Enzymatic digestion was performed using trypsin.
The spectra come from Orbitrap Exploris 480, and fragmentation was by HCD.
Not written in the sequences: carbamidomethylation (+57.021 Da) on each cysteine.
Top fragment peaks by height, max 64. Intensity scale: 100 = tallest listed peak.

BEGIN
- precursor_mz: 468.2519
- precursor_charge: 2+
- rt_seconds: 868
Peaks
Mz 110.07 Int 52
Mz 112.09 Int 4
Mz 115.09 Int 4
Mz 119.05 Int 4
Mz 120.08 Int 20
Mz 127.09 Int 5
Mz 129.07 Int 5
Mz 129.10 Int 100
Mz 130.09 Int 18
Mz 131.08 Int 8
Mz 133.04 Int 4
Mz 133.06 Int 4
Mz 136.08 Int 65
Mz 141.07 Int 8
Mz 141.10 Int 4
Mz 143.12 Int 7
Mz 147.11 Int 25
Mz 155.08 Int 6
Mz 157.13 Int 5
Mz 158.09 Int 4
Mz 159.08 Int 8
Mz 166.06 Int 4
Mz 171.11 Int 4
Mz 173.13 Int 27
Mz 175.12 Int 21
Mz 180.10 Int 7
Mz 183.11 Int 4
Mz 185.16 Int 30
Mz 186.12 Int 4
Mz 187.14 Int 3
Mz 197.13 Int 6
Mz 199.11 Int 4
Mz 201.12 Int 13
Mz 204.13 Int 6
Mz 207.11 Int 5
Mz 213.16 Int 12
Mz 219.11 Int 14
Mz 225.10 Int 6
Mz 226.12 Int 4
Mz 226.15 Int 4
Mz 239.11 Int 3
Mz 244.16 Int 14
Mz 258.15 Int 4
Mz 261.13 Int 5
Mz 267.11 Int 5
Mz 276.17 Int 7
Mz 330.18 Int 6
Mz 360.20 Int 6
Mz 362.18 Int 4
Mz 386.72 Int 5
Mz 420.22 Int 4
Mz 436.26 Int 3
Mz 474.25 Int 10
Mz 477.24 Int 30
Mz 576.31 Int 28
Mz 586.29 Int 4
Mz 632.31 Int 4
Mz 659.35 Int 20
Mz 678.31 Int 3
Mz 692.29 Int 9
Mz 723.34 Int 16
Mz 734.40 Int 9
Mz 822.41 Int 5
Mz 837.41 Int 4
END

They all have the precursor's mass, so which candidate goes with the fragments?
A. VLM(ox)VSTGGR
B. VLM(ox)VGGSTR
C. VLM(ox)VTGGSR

(B)
The b and y ions that match come to 7 for A, 9 for B and 7 for C.

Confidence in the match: 99%
Peak assignments: 185.16 -> a2, 477.24 -> y5, 576.31 -> y6, 175.12 -> y1, 659.35 -> y7-CH4SO, 723.34 -> y7, 213.16 -> b2, 276.17 -> y2, 360.20 -> b3, 330.18 -> y7-CH4SO^2, 112.09 -> immonium R-NH3, 420.22 -> y4, 158.09 -> y1-NH3, 362.18 -> y7^2, 436.26 -> parent-CH4SO^2